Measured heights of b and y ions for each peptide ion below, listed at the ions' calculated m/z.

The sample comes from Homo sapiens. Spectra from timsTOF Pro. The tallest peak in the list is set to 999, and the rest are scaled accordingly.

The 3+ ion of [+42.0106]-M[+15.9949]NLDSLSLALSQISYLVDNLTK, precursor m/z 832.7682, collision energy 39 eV
304.0962: I = 999 [b2]
532.2072: I = 884 [b4]
590.3144: I = 653 [y5]
619.2392: I = 798 [b5]
747.4141: I = 711 [y13(2+)]
1052.5623: I = 538 [y9]
1116.5605: I = 106 [b10]
1293.7048: I = 384 [y11]

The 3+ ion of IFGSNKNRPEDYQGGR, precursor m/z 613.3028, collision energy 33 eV
318.1812: I = 500 [b3]
580.2838: I = 438 [y5]
660.3262: I = 744 [y11(2+)]
789.3744: I = 999 [y14(2+)]
824.3533: I = 479 [y7]
862.9086: I = 275 [y15(2+)]
921.4061: I = 204 [y8]

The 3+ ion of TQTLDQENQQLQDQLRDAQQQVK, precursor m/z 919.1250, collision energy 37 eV
230.1135: I = 962 [b2]
331.1612: I = 759 [b3]
444.2453: I = 620 [b4]
559.2722: I = 401 [b5]
664.8495: I = 554 [y11(2+)]
687.3308: I = 496 [b6]
728.8788: I = 912 [y12(2+)]
785.4208: I = 387 [y13(2+)]
816.3734: I = 452 [b7]
849.4501: I = 605 [y14(2+)]
913.4794: I = 700 [y15(2+)]
930.4163: I = 73 [b8]
970.4771: I = 656 [b16(2+)]
970.5009: I = 416 [y16(2+)]
1035.0221: I = 539 [y17(2+)]
1058.4749: I = 460 [b9]
1099.0514: I = 430 [y18(2+)]
1156.5649: I = 663 [y19(2+)]
1213.1069: I = 999 [y20(2+)]
1263.6307: I = 671 [y21(2+)]

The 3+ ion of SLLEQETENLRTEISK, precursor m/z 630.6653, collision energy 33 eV
443.2500: I = 958 [b4]
480.7773: I = 941 [y8(2+)]
660.3437: I = 233 [y11(2+)]
724.3730: I = 999 [y12(2+)]
772.3835: I = 666 [b13(2+)]
788.8943: I = 450 [y13(2+)]
845.4363: I = 674 [y14(2+)]
960.5472: I = 616 [y8]
1089.5898: I = 708 [y9]
1190.6376: I = 674 [y10]

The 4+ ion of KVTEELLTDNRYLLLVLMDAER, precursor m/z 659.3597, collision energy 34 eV
375.1987: I = 417 [y3]
490.2256: I = 480 [y4]
621.2661: I = 805 [y5]
700.3876: I = 451 [b6]
734.3502: I = 485 [y6]
788.4225: I = 702 [b13(2+)]
813.4716: I = 354 [b7]
833.4186: I = 291 [y7]
844.9645: I = 559 [b14(2+)]
901.5065: I = 999 [b15(2+)]
911.4800: I = 377 [y15(2+)]
946.5026: I = 377 [y8]
951.0408: I = 440 [b16(2+)]

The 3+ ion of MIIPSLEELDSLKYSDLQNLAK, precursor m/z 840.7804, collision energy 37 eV
245.1318: I = 199 [b2]
358.2159: I = 268 [b3]
445.2769: I = 234 [y4]
542.3007: I = 199 [b5]
590.3220: I = 271 [y10(2+)]
655.3848: I = 116 [b6]
686.4196: I = 266 [y6]
974.5028: I = 199 [b17(2+)]
990.0202: I = 273 [y17(2+)]
1033.5363: I = 253 [y18(2+)]
1051.5419: I = 219 [y9]
1082.0626: I = 999 [y19(2+)]
1138.6046: I = 145 [y20(2+)]
1179.6368: I = 170 [y10]
1292.7208: I = 66 [y11]

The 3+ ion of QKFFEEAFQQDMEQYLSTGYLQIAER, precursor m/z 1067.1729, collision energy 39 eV
375.1987: I = 445 [y3]
405.1951: I = 682 [b6(2+)]
488.2827: I = 722 [y4]
616.3413: I = 999 [y5]
729.4254: I = 208 [y6]
892.4887: I = 514 [y7]
893.8907: I = 89 [b14(2+)]
949.5101: I = 851 [y8]
975.4224: I = 950 [b15(2+)]
1031.9644: I = 841 [b16(2+)]
1050.5579: I = 564 [y9]
1075.4803: I = 781 [b17(2+)]
1137.5898: I = 663 [y10]
1250.6740: I = 485 [y11]

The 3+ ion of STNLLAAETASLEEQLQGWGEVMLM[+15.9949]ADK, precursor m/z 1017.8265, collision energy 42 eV
303.1299: I = 947 [b3]
416.2140: I = 792 [b4]
480.2122: I = 482 [y4]
593.2963: I = 327 [y5]
671.3723: I = 999 [b7]
724.3368: I = 413 [y6]
800.4149: I = 775 [b8]
823.4052: I = 663 [y7]
952.4478: I = 629 [y8]
972.4996: I = 396 [b10]
1009.4693: I = 362 [y9]
1195.5486: I = 224 [y10]
1252.5701: I = 508 [y11]
1380.6287: I = 379 [y12]